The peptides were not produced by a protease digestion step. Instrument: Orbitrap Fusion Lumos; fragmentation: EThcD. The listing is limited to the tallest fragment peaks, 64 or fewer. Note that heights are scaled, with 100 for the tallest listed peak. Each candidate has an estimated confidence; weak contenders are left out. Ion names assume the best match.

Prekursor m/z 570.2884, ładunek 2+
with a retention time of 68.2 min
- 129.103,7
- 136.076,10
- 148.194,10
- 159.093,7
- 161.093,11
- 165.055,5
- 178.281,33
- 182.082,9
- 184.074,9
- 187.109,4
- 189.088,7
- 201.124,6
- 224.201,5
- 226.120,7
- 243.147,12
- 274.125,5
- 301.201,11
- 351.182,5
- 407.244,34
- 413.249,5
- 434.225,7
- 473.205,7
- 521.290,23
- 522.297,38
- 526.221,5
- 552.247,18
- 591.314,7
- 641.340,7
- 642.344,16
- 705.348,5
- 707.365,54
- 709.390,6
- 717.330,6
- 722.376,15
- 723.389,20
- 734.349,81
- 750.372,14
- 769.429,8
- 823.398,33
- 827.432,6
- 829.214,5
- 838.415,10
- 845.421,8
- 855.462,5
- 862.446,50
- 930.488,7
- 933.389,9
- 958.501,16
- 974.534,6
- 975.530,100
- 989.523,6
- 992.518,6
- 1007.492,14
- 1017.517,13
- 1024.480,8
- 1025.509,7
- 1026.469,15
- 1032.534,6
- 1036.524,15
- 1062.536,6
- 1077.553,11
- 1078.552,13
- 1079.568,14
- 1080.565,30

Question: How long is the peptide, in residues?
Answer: A total of 9 residues.

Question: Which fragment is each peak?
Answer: Imm-Y 136.076, Imm-W 159.093, a2 161.093, y1 182.082, b2 189.088, internal-NK 243.147, z3 407.244, c4 434.225, z4 521.290, z4+H 522.297, z5 707.365, b6 717.330, y5 723.389, c6 734.349, z6+H 823.398, y6 838.415, b7 845.421, c7 862.446, b8 958.501, c8 975.530, z8 1036.524

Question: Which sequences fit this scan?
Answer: STIDWNKLY
Conf.: 0.99

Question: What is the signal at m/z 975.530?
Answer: The signal at m/z 975.530 is annotated c8: the first 8 residues (STIDWNKL), charge 1+.

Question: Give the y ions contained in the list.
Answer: y1, y5 and y6.

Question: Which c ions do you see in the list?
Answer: c4, c6, c7 and c8.

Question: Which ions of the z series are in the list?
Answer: z3, z4, z5 and z8.